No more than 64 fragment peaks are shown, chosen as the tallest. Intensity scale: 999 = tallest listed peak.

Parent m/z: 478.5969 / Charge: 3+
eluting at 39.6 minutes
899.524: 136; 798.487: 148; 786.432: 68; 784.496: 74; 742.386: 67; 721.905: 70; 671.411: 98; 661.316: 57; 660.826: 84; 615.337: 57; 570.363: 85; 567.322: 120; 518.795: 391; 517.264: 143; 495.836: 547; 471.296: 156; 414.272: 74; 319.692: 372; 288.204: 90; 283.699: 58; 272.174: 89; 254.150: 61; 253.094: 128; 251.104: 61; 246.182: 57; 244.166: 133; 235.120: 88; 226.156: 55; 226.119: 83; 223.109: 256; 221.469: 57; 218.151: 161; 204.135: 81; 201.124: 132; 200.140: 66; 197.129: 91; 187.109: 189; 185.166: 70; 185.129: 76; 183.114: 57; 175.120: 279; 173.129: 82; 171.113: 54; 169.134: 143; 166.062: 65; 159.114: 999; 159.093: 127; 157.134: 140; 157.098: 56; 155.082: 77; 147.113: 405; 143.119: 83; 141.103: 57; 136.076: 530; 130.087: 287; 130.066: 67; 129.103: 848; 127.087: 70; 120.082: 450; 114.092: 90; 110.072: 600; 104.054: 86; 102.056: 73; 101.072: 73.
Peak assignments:
147.113 y1
218.151 y2
159.114 y3++
414.272 y4
471.296 y5
570.363 y6
671.411 y7
784.496 y8
899.524 y9
518.795 y10++
567.322 y11++
187.109 b2
129.103 y1-H2O
130.087 y1-NH3
200.140 y2-H2O
201.124 y2-NH3
615.337 y12-H2O++
254.150 int VGP
110.072 imm. H
Assignment: SVNPHDITVGPVAK [99%]
PTMs: none; Formula: C63H104N18O20; Calculated mass: 1432.7674 Da; Precursor mass error: +1.0 ppm; Share of listed intensity explained: 46%; Bonds covered: 12 of 13; Protein match: Protein mono-ADP-ribosyltransferase PARP9 (PARP9, Q8IXQ6); Position in protein: 337-350; Neutral mass: 1432.769 Da; Stretches of unproven order: S1-V2

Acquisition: Sample organism: Homo sapiens. Sample details: material: bladder tissue; method: LC-MS/MS, Q Exactive HF. Ion dissociation was performed by HCD.